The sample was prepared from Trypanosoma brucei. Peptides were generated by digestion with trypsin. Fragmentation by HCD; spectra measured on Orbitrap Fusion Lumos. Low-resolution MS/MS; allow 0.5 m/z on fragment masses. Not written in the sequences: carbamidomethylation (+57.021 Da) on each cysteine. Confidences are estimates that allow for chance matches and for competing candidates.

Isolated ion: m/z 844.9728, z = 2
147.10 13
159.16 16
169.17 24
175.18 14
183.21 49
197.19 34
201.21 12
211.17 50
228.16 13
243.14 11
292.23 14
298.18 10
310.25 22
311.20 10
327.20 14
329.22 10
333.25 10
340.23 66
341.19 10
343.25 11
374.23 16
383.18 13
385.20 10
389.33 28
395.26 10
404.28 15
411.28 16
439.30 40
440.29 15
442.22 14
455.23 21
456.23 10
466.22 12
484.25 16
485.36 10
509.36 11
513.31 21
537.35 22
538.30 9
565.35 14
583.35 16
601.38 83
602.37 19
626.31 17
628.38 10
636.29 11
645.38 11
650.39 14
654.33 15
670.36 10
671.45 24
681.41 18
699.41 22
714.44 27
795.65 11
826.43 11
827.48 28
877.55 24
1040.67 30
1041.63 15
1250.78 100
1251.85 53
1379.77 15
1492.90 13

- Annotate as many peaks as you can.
  147.10 is y1, 169.17 is a2, 197.19 is b2, 292.23 is b3-H2O, 310.25 is b3, 389.33 is y4, 411.28 is a4, 439.30 is b4, 440.29 is b4 isotope, 583.35 is y6-H2O, 601.38 is y6, 602.37 is y6 isotope, 714.44 is y7, 795.65 is y14 2+, 877.55 is y8, 1040.67 is y9, 1041.63 is y9 isotope, 1250.78 is y11, 1251.85 is y11 isotope, 1379.77 is y12, 1492.90 is y13

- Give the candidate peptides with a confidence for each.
  VPLEPIYYLPDGGKK (firm)

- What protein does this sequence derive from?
  Uncharacterized protein (Tb04.1D20.520, Q57Y08), residues 229 to 243.

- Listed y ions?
  y1, y4, y6, y7, y8, y9, y11, y12, y13 and y14.